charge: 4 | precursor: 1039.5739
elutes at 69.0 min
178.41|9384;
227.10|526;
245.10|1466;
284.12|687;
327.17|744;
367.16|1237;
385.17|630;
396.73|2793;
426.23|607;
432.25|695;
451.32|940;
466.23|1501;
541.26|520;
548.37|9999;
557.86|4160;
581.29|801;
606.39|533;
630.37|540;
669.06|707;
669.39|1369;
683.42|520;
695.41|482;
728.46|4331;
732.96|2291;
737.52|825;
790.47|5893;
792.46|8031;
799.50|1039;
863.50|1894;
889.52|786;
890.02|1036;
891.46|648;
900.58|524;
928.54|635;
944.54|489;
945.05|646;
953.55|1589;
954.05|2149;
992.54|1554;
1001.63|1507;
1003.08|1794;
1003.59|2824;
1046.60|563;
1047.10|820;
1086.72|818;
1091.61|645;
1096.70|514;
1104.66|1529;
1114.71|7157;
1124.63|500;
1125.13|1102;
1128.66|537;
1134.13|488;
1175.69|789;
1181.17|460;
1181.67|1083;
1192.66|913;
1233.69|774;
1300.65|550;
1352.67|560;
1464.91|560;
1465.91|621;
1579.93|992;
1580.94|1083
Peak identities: {"y1": 451.32, "y2": 548.37, "y3": 695.41, "y4": 792.46, "y4++": 396.73, "y5": 863.50, "y5++": 432.25, "y6": 992.54, "y7": 1091.61, "y8": 1192.66, "b1": 737.52, "b2": 900.58, "b3": 1001.63, "b4": 1114.71, "b4++": 557.86, "b5++": 606.39, "b7++": 683.42, "b8": 1464.91, "b8++": 732.96, "b9": 1579.93, "b9++": 790.47, "b11++": 889.52, "b12++": 953.55, "b13++": 1003.08, "b14++": 1046.60, "b18++": 1233.69, "y4-CH4SO": 728.46, "y5-CH4SO": 799.50, "y6-CH4SO": 928.54, "y8-CH4SO": 1128.66, "b4-H2O": 1096.70, "b12-H2O++": 944.54, "b16-H2O++": 1124.63, "b16-NH3++": 1125.13, "b17-H2O++": 1181.17, "b17-NH3++": 1181.67, "a4": 1086.72, "internal PE": 227.10, "internal PM(+15.99)": 245.10, "internal PEG": 284.12, "internal PTQ": 327.17, "internal PEGT": 385.17, "internal PTQV": 426.23, "internal PPGVD": 466.23, "b11++ M+1": 890.02, "b12-H2O++ M+1": 945.05, "b12++ M+1": 954.05, "b13++ M+1": 1003.59, "b14++ M+1": 1047.10, "b8 M+1": 1465.91, "b9 M+1": 1580.94}
Likeliest peptide: (+304.21)-K(+304.21)YTLPPGVDPTQVSSSLSPEGTLTVEAPM(+15.99)PK(+304.21)
How sure: confident
Competing matches: none
Modifications: a TMTpro tag on the N-terminus, a TMTpro tag on K1, oxidation on M29 and a TMTpro tag on K31
Cleavages seen: 21 of 30
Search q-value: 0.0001
Stretches of unproven order: P6-G7, P10-T11, S15-S18, P19-L23

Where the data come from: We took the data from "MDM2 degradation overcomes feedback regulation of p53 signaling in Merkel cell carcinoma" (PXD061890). Organism of origin: Homo sapiens. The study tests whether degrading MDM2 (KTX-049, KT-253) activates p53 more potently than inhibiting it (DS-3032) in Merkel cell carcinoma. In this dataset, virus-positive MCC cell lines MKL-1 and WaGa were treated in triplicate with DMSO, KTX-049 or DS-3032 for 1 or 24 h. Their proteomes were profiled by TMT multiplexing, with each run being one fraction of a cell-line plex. Cleavage enzyme: trypsin. The instrument in this experiment was Orbitrap Fusion Lumos; ions were fragmented by HCD.